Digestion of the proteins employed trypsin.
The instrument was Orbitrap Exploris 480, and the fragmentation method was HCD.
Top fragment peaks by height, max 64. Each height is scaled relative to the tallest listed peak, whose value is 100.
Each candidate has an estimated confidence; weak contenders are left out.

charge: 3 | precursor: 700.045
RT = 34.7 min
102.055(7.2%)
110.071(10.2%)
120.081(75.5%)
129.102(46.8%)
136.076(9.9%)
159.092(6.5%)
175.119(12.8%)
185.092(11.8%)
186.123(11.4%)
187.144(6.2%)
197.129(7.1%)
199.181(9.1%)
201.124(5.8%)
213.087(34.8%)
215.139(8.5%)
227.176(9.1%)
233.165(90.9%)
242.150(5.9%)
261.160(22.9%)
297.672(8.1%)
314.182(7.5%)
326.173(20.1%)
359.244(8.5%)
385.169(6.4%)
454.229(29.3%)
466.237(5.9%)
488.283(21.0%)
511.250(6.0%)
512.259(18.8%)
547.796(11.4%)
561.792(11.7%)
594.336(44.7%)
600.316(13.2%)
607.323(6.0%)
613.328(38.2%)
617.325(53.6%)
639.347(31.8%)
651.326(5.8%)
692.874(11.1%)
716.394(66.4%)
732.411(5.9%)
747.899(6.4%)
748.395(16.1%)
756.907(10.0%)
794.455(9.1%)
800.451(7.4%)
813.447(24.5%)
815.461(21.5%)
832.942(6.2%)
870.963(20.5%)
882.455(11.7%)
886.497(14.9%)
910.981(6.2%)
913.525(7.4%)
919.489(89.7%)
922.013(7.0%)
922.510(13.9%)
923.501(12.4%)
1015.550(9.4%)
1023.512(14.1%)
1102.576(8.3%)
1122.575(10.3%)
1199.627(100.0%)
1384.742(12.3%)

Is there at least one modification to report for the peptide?
No, there is none to report.

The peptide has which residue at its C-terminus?
The residue is arginine (R).

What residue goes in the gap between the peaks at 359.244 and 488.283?
A difference of 129.039 is observed; it matches glutamate (E), residue mass 129.043.

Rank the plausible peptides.
FLPDLQGKPSEAVVEELAR
Certainty: confident, 99%

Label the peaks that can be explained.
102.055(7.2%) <E immonium>
110.071(10.2%) <?>
120.081(75.5%) <F immonium>
129.102(46.8%) <?>
136.076(9.9%) <?>
159.092(6.5%) <?>
175.119(12.8%) <y1>
185.092(11.8%) <int PS>
186.123(11.4%) <int GK>
187.144(6.2%) <?>
197.129(7.1%) <?>
199.181(9.1%) <?>
201.124(5.8%) <?>
213.087(34.8%) <int PD>
215.139(8.5%) <?>
227.176(9.1%) <?>
233.165(90.9%) <a2>
242.150(5.9%) <int LQ>
261.160(22.9%) <b2>
297.672(8.1%) <?>
314.182(7.5%) <int QGK>
326.173(20.1%) <int LPD>
359.244(8.5%) <y3>
385.169(6.4%) <int PSEA>
454.229(29.3%) <int PDLQ>
466.237(5.9%) <?>
488.283(21.0%) <y4>
511.250(6.0%) <int PDLQG>
512.259(18.8%) <?>
547.796(11.4%) <?>
561.792(11.7%) <?>
594.336(44.7%) <?>
600.316(13.2%) <y11²⁺>
607.323(6.0%) <?>
613.328(38.2%) <y17³⁺>
617.325(53.6%) <y5>
639.347(31.8%) <int PDLQGK>
651.326(5.8%) <?>
692.874(11.1%) <y13²⁺>
716.394(66.4%) <y6>
732.411(5.9%) <?>
747.899(6.4%) <y14-H2O²⁺>
748.395(16.1%) <y14-NH3²⁺>
756.907(10.0%) <y14²⁺>
794.455(9.1%) <?>
800.451(7.4%) <?>
813.447(24.5%) <y15²⁺>
815.461(21.5%) <y7>
832.942(6.2%) <?>
870.963(20.5%) <y16²⁺>
882.455(11.7%) <?>
886.497(14.9%) <y8>
910.981(6.2%) <y17-NH3²⁺>
913.525(7.4%) <?>
919.489(89.7%) <y17²⁺>
922.013(7.0%) <?>
922.510(13.9%) <?>
923.501(12.4%) <?>
1015.550(9.4%) <y9>
1023.512(14.1%) <?>
1102.576(8.3%) <y10>
1122.575(10.3%) <?>
1199.627(100.0%) <y11>
1384.742(12.3%) <y13>